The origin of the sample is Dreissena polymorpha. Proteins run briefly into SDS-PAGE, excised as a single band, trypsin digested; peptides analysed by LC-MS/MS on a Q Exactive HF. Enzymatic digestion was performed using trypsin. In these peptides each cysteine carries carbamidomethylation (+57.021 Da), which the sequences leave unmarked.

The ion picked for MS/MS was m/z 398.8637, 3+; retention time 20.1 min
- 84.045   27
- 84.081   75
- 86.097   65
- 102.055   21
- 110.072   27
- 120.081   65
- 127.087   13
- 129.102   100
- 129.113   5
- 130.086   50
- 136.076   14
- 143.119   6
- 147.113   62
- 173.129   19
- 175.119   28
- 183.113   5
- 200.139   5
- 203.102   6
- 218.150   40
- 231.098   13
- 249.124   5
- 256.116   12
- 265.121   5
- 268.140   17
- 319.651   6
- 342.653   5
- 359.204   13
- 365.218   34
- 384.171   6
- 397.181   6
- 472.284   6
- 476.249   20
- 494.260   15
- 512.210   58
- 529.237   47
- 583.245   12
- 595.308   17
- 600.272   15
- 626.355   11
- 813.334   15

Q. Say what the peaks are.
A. 147.113 y1 | 218.150 y2 | 365.218 y3 | 183.113 y3^2+ | 494.260 y4 | 595.308 y5 | 529.237 b4 | 265.121 b4^2+ | 600.272 b5 | 129.102 y1-H2O | 130.086 y1-NH3 | 200.139 y2-H2O | 476.249 y4-H2O | 268.140 b2-NH3 | 397.181 b3-NH3 | 512.210 b4-NH3 | 256.116 b4-H2O^2+ | 583.245 b5-NH3 | 342.653 b6-NH3^2+ | 813.334 b7-NH3 | 203.102 int(TE-CO) | 231.098 int(TE) | 84.045 immonium E-H2O | 84.081 immonium K-NH3 | 102.055 immonium E | 120.081 immonium F | 129.113 immonium R

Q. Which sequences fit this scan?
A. {"QREDATEFAK": "99%"}